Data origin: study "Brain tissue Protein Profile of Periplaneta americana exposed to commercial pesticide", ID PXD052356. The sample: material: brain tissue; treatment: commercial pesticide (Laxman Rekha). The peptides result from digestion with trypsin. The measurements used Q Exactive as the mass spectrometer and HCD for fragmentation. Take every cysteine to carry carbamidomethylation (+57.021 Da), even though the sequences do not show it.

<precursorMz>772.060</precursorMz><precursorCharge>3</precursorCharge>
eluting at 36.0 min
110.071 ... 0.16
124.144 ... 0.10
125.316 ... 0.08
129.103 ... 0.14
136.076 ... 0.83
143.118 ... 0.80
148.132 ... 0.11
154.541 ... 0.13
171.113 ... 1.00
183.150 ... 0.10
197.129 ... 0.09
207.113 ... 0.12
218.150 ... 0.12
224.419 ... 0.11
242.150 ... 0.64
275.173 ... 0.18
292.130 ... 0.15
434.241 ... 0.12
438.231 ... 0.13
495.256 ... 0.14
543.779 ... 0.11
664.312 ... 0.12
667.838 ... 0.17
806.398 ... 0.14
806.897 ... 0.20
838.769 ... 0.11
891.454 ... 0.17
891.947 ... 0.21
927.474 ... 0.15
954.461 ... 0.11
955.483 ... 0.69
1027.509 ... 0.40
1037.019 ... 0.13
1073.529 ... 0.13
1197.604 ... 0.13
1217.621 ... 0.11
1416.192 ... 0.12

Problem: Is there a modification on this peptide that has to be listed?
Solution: No, nothing to report.

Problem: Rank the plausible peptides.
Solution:
- GLAYGAGLGYGHGLAYGAGLGYGAK, 99%

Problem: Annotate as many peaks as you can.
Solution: 110.071 (H immonium); 129.103 (y1-H2O); 136.076 (Y immonium); 143.118 (a2); 171.113 (b2); 218.150 (y2); 242.150 (b3); 275.173 (y3); 292.130 (int(AYG)); 438.231 (y4); 495.256 (y5); 667.838 (y14++); 806.398 (y17++); 806.897 (y17++ isotope); 891.454 (y19++); 955.483 (y21++); 1027.509 (y11); 1037.019 (y22++)

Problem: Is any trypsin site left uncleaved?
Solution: No missed sites.